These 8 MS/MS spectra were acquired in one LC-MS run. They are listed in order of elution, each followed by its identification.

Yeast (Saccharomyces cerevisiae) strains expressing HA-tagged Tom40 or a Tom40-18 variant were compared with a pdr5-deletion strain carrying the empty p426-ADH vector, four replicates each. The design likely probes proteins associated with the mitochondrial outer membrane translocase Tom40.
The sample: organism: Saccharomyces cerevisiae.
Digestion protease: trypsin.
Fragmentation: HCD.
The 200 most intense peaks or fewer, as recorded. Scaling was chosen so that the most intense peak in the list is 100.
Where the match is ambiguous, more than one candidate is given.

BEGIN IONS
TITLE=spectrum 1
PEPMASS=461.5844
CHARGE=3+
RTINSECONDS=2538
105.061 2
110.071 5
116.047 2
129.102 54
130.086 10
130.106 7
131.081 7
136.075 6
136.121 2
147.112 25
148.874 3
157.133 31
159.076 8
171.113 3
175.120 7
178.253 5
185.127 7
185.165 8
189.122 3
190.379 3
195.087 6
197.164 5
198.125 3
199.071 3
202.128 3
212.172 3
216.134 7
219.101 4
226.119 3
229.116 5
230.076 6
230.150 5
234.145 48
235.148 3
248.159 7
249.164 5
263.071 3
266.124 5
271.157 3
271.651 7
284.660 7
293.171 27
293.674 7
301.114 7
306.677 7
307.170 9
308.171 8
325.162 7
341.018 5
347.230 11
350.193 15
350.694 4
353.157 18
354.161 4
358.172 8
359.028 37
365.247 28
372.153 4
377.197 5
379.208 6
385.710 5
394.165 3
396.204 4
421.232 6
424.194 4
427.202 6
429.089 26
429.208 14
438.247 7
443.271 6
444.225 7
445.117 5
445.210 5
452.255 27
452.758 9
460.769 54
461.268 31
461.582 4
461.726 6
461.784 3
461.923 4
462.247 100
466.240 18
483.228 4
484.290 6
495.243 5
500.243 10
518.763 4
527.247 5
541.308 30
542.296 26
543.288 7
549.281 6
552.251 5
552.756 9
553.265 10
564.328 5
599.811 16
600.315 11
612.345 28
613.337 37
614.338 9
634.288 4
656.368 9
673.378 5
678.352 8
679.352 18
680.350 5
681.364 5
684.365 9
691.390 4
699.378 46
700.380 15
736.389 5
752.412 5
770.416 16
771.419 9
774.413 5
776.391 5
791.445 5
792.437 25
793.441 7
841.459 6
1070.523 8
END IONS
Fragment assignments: 147.112 y1, 234.145 y2, 347.230 y3, 484.290 y4, 541.308 y5, 271.157 y5++, 612.345 y6, 306.677 y6++, 699.378 y7, 350.193 y7++, 770.416 y8, 385.710 y8++, 841.459 y9, 421.232 y9++, 1070.523 y11, 599.811 y12++, 185.127 b2, 542.296 b5, 271.651 b5++, 613.337 b6, 307.170 b6++, 684.365 b7, 518.763 b11++, 129.102 y1-H2O, 130.086 y1-NH3, 216.134 y2-H2O, 681.364 y7-H2O, 752.412 y8-H2O, 527.247 y11-NH3++, 377.197 b8-H2O++, 157.133 a2, 656.368 a7, 461.582 p+++, 131.081 int(AS-CO), 159.076 int(AS), 195.087 int(GH), 230.076 int(ND), 266.124 int(AGH), 301.114 int(NDA), 308.171 int(GHI), 353.157 int(SAGH), 358.172 int(KND), 372.153 int(NDAA), 379.208 int(AGHI), 429.208 int(KNDA), 110.071 imm H, 130.106 y1-H2O isotope, 235.148 y2 isotope, 350.694 y7++ isotope, 354.161 int(SAGH) isotope, 600.315 y12++ isotope, 614.338 b6 isotope, 700.380 y7 isotope, 771.419 y8 isotope
Candidate peptides:
1) ALKNDAASAGHISK | 0.99

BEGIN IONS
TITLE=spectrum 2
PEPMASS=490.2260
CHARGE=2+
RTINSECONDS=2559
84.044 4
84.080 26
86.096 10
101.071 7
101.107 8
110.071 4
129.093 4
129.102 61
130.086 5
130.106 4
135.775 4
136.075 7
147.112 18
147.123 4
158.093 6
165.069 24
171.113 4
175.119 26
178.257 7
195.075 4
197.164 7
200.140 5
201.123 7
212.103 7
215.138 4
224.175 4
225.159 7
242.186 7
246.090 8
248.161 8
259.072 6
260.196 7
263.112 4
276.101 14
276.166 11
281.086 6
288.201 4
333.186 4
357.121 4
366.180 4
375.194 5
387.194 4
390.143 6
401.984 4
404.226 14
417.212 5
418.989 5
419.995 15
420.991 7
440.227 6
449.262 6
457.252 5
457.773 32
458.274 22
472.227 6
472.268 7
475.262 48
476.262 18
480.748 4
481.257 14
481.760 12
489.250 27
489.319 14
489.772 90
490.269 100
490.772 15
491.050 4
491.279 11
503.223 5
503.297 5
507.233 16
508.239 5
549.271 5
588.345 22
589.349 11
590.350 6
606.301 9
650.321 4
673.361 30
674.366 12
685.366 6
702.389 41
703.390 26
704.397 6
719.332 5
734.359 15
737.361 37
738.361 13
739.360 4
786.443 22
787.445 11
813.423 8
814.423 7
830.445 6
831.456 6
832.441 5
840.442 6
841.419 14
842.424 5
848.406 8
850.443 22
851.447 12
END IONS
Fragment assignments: 175.119 y1, 276.166 y2, 333.186 y3, 507.233 y4, 606.301 y5, 734.359 y6, 848.406 y7, 246.090 b2, 158.093 y1-NH3, 357.121 b3-NH3, 84.044 imm Q-NH3, 101.071 imm Q, 508.239 y4 isotope
Candidate peptides:
1) MNQVC[+71.0371]GTR | 0.90

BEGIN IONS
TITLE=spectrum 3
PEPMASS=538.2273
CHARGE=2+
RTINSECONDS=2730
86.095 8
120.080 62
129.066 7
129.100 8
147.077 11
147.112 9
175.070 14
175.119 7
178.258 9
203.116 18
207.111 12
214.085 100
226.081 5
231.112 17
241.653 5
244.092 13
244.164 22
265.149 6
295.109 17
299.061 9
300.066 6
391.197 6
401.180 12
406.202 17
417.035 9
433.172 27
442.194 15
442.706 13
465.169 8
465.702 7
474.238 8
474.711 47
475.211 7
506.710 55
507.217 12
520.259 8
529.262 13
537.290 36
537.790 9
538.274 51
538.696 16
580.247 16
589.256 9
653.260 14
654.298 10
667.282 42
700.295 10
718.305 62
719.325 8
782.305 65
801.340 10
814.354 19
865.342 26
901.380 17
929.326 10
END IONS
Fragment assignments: 175.119 y1, 406.202 y4, 580.247 y5, 667.282 y6, 814.354 y7, 901.380 y8, 175.070 b2, 442.194 y8-H2O++, 244.092 b3-H2O, 147.077 a2, 120.080 imm F
Candidate peptides:
1) SSSFSC[+71.0371]GSSR | 0.90

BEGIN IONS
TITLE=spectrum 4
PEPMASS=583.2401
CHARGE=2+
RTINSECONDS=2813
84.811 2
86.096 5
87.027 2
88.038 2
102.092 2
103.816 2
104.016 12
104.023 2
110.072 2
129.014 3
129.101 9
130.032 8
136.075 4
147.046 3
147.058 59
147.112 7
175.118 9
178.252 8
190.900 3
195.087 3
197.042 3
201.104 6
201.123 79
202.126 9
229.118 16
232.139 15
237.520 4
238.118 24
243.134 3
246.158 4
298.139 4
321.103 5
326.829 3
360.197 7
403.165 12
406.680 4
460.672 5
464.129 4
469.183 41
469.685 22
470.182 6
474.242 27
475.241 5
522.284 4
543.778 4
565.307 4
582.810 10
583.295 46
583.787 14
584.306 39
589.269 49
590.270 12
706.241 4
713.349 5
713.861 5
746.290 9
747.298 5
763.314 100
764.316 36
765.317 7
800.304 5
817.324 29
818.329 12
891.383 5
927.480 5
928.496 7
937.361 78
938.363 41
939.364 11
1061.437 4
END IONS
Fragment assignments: 175.118 y1, 232.139 y2, 360.197 y3, 474.242 y4, 589.269 y5, 763.314 y6, 937.361 y7, 469.183 y7++, 229.118 b2, 403.165 b3, 746.290 y6-NH3, 460.672 y7-NH3++, 88.038 a1, 201.123 a2, 464.129 int(C[+71.0371]C[+71.0371]D), 86.096 imm L/I, 202.126 a2 isotope, 469.685 y7++ isotope, 470.182 y7++ 2nd isotope, 475.241 y4 isotope, 590.270 y5 isotope, 747.298 y6-NH3 isotope, 764.316 y6 isotope, 765.317 y6 2nd isotope, 938.363 y7 isotope, 939.364 y7 2nd isotope
Candidate peptides:
1) DLC[+71.0371]C[+71.0371]DNQGR | 0.90

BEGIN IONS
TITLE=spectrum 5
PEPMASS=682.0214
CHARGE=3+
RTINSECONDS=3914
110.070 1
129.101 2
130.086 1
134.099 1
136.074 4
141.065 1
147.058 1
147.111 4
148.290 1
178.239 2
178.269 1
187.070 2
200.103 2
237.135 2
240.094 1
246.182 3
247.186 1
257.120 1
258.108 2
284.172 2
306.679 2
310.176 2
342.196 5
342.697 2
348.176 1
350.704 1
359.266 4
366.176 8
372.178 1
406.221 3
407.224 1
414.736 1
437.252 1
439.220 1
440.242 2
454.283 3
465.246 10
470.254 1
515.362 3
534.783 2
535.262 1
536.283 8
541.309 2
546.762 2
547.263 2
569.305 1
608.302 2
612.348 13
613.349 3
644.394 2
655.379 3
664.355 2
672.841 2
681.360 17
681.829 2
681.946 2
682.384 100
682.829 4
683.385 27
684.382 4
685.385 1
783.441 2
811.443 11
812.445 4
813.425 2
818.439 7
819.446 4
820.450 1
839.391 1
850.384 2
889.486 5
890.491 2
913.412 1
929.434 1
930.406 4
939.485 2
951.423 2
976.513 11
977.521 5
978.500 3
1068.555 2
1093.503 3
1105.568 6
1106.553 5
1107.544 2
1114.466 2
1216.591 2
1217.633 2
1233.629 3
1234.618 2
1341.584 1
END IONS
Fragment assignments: 147.111 y1, 246.182 y2, 359.266 y3, 515.362 y5, 644.394 y6, 818.439 y7, 889.486 y8, 976.513 y9, 1105.568 y10, 1233.629 y11, 541.309 b5, 612.348 b6, 306.679 b6++, 342.196 b7++, 811.443 b8, 406.221 b8++, 939.485 b9, 470.254 b9++, 1068.555 b10, 534.783 b10++, 129.101 y1-H2O, 130.086 y1-NH3, 1216.591 y11-NH3, 608.302 y11-H2O++, 672.841 y12-NH3++, 237.135 b2-NH3, 187.070 int(EG), 200.103 int(AQ), 258.108 int(QE), 342.697 b7++ isotope, 613.349 b6 isotope, 812.445 b8 isotope, 819.446 y7 isotope, 820.450 y7 2nd isotope, 890.491 y8 isotope, 977.521 y9 isotope
Candidate peptides:
1) RPSVTAAQQESAC[+71.0371]EGVLVK | 0.90

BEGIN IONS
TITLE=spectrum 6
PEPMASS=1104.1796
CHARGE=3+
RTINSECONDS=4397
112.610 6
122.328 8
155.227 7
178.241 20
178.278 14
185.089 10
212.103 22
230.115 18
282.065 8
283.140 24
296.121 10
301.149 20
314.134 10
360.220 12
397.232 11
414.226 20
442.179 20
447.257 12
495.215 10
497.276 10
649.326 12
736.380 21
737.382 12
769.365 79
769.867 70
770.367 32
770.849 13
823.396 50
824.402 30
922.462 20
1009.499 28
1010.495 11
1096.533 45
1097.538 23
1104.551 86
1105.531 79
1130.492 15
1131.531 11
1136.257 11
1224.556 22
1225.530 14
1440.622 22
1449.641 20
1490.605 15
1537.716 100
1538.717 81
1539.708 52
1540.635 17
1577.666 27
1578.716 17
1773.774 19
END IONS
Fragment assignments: 360.220 y3, 447.257 y4, 649.326 y6, 736.380 y7, 823.396 y8, 922.462 y9, 1009.499 y10, 1096.533 y11, 1537.716 y15, 769.365 y15++, 230.115 b3, 301.149 b4, 1577.666 b16, 1440.622 y28-NH3++, 212.103 b3-H2O, 283.140 b4-H2O, 497.276 b6-H2O, 314.134 int(PSE), 737.382 y7 isotope, 769.867 y15++ isotope, 770.367 y15++ 2nd isotope, 824.402 y8 isotope, 1010.495 y10 isotope, 1097.538 y11 isotope, 1538.717 y15 isotope, 1539.708 y15 2nd isotope
Candidate peptides:
1) AASALTESSDNEKDASPVPSEQSSVSSAMSNVK | 0.90

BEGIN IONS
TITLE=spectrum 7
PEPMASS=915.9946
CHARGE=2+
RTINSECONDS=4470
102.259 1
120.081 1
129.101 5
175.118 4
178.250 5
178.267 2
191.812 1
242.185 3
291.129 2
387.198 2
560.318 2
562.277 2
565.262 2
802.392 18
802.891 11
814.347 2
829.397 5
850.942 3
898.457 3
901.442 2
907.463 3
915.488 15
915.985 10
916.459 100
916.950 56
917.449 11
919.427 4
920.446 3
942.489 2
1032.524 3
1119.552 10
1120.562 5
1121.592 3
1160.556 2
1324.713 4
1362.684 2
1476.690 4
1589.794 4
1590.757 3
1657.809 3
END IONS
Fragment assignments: 175.118 y1, 560.318 y4, 919.427 y7, 1032.524 y8, 1119.552 y9, 1476.690 y12, 1589.794 y13, 242.185 b2, 901.442 y7-H2O, 850.942 y14-NH3++, 907.463 p-NH3++, 915.985 p++, 1120.562 y9 isotope
Candidate peptides:
1) LKLDEISLTEEEKQR | 0.90

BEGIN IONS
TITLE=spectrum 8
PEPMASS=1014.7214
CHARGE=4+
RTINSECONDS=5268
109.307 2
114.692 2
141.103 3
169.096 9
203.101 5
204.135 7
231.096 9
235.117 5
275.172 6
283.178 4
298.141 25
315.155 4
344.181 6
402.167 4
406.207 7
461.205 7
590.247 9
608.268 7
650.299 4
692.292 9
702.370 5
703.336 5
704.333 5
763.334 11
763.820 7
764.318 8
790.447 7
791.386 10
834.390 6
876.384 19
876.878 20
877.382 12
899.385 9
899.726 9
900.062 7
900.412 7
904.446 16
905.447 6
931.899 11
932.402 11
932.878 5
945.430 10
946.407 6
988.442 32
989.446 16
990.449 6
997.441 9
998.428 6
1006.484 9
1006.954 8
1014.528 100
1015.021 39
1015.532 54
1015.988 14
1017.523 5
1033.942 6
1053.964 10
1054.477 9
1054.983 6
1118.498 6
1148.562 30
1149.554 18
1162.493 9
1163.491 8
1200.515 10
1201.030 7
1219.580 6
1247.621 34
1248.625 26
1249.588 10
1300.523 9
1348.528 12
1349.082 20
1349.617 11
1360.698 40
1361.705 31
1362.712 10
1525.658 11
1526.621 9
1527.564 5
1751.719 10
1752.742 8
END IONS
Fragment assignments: 204.135 y2, 275.172 y3, 406.207 y4, 608.268 y6, 988.442 y10, 1162.493 y11, 1525.658 y14, 763.334 y14++, 1751.719 y16, 876.384 y16++, 997.441 y18++, 1053.964 y19++, 1118.498 y20++, 899.385 y24+++, 231.096 b2, 344.181 b3, 790.447 b7, 1148.562 b10, 1247.621 b11, 1360.698 b12, 931.899 y17-NH3++, 203.101 a2, 141.103 int(PA-CO), 169.096 int(PA), 298.141 int(PAE), 461.205 int(PAEY), 590.247 int(PAEYE), 703.336 int(PAEYEL), 876.878 y16++ isotope, 877.382 y16++ 2nd isotope, 899.726 y24+++ isotope, 900.062 y24+++ 2nd isotope, 932.402 y17-NH3++ isotope, 989.446 y10 isotope, 990.449 y10 2nd isotope, 1163.491 y11 isotope, 1248.625 b11 isotope, 1361.705 b12 isotope, 1362.712 b12 2nd isotope
Candidate peptides:
1) TEILPHVNDEVLPAEYELNQPEPEHC[+71.0371]PGPESDMAGK | 0.90